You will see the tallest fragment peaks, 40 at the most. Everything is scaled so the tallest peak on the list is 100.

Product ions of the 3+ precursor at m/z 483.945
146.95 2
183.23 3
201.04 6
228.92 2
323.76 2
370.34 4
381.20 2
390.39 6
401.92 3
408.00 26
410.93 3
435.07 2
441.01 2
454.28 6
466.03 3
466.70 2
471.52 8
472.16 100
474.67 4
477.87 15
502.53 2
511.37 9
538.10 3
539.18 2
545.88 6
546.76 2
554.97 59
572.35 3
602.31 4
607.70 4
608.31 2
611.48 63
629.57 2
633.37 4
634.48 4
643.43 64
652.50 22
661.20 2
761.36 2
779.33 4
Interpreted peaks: 779.33 (y8); 390.39 (y8^2); 454.28 (y9^2 +K); 511.37 (y10^2 +N); 554.97 (y11^2 +S); 408.00 (y12^3 +L); 652.50 (b13^2); 611.48 (y6 or y12^2); 643.43 (b13-H2O^2 or a6); 477.87 (precursor-H2O^3)
Ranked matches:
1. EVLSNKPAKGHAAK 99%
Explained intensity: 59%
Cleavages seen: 6 of 13
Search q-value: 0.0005
Species: Trichococcus patagoniensis

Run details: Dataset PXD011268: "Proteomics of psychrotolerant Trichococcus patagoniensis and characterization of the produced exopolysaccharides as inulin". The sample was obtained from Trichococcus patagoniensis. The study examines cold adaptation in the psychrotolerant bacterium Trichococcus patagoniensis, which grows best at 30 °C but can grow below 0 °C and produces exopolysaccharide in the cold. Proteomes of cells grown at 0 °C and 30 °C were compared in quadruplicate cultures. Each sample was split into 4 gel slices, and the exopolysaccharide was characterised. Sample conditions: strain: DSM 18806T; material: cells; treatment: growth at 30 °C; extract: French press lysate, in-gel tryptic digest; fraction: gel slice c. Proteins were digested with trypsin. Recorded with CID fragmentation (instrument: LTQ Orbitrap). Fragment masses are of low resolution, good to about 0.5 m/z.